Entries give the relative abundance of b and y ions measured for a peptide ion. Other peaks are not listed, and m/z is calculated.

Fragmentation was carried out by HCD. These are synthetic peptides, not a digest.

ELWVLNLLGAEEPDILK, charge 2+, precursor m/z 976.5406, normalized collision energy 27
147.113 5 y1
243.134 5 b2
260.197 9 y2
373.281 2 y3
429.213 36 b3
528.282 23 b4
585.361 41 y5
641.366 9 b5
714.403 14 y6
755.409 8 b6
843.446 18 y7
855.477 9 y15^2
868.493 19 b7
914.483 19 y8
971.504 100 y9
981.577 6 b8
1084.589 61 y10
1197.672 20 y11
1311.715 43 y12
1424.800 45 y13
1523.868 13 y14
1709.947 3 y15

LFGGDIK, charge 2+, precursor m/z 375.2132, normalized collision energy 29
147.113 34 y1
260.197 52 y2
261.160 10 b2
318.671 3 y6^2
432.245 11 y4
489.267 100 y5
636.335 87 y6

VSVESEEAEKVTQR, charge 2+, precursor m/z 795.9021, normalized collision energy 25
175.119 25 y1
187.108 22 b2
286.176 16 b3
303.178 9 y2
404.225 77 y3
415.219 25 b4
503.294 53 y4
588.796 41 y10^2
631.389 56 y5
644.817 7 b12^2
653.318 82 y11^2
702.852 97 y12^2
746.368 100 y13^2
760.336 16 b7
760.431 31 y6
831.373 11 b8
831.468 63 y7
960.416 23 b9
960.511 48 y8
1088.511 13 b10
1089.553 37 y9
1176.585 74 y10
1187.579 45 b11
1288.627 11 b12
1305.628 46 y11
1404.697 14 y12
1416.685 14 b13

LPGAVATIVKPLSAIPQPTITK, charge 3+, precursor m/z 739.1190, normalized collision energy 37
147.113 9 y1
211.144 27 b2
248.160 21 y2
268.166 39 b3
339.203 19 b4
361.245 9 y3
392.732 9 y7^2
438.271 13 b5
462.292 3 y4
509.308 10 b6
559.345 91 y5
633.377 2 y12^2
659.908 2 b14^2
687.404 3 y6
697.424 6 y13^2
723.440 6 b8
784.456 100 y7
822.508 4 b9
854.024 1 y16^2
889.543 1 y17^2
897.540 7 y8
950.603 2 b10
968.578 6 y9
1003.106 2 y20^2
1047.656 1 b11
1055.609 11 y10
1168.694 4 y11
1265.746 25 y12
1318.809 4 b14
1393.841 5 y13
1492.910 2 y14

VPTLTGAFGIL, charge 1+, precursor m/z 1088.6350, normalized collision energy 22
197.128 1 b2
298.176 1 b3
411.260 2 b4
449.276 1 y4
512.308 9 b5
520.313 1 y5
569.329 5 b6
577.334 2 y6
640.366 28 b7
678.382 8 y7
787.435 38 b8
791.466 4 y8
844.456 23 b9
892.514 2 y9
957.540 100 b10
989.567 4 y10